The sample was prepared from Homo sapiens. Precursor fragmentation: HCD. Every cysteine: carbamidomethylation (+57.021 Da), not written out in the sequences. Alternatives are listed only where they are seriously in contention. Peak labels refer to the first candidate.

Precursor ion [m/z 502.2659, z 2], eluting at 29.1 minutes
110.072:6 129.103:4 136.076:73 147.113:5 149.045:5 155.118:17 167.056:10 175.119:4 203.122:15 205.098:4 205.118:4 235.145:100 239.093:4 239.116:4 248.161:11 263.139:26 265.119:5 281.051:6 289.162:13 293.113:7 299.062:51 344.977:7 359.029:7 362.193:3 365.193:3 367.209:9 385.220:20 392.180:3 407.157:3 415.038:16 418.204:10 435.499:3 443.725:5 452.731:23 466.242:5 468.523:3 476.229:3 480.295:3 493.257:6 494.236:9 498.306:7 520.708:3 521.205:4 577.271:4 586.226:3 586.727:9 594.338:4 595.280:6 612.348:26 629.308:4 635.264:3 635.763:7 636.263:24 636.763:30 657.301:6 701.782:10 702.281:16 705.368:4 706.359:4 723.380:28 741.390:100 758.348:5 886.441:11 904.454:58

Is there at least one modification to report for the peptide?
No, none to report.

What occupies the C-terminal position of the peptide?
K (lysine).

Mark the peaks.
y1+ +K at 147.11; y2+ +T at 248.16; y3+ +H at 385.22; y4+ +L at 498.31; y5+ +N at 612.35; y6+ +E at 741.39; y7+ +Y at 904.45; y7++ at 452.73; b2+ +VY at 263.14; b3+ +E at 392.18; y1-H2O+ at 129.10; y3-H2O+ at 367.21; y4-H2O+ at 480.30; y5-H2O+ at 594.34; y6-H2O+ at 723.38; y6-H2O++ at 362.19; y7-H2O+ at 886.44; y7-H2O++ at 443.73; a2+ at 235.15; p-H2O++ at 493.26; int HT at 239.12; int YE-CO at 265.12; int YE at 293.11; int NLH at 365.19; int YEN at 407.16; int NLHT at 466.24; int ENLH at 494.24; Imm-H at 110.07; Imm-Y at 136.08

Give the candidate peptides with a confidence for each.
1. VYENLHTK (prob. 99%)

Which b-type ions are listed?
b2 and b3.

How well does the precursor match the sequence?
A theoretical m/z of 502.2640 puts the error at +3.8 ppm.

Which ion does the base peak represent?
Ion y6+ is the peak at m/z 741.390: the last 6 residues (ENLHTK), charge 1+.

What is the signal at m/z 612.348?
The peak at m/z 612.348 is y5+: the last 5 residues (NLHTK), charge 1+.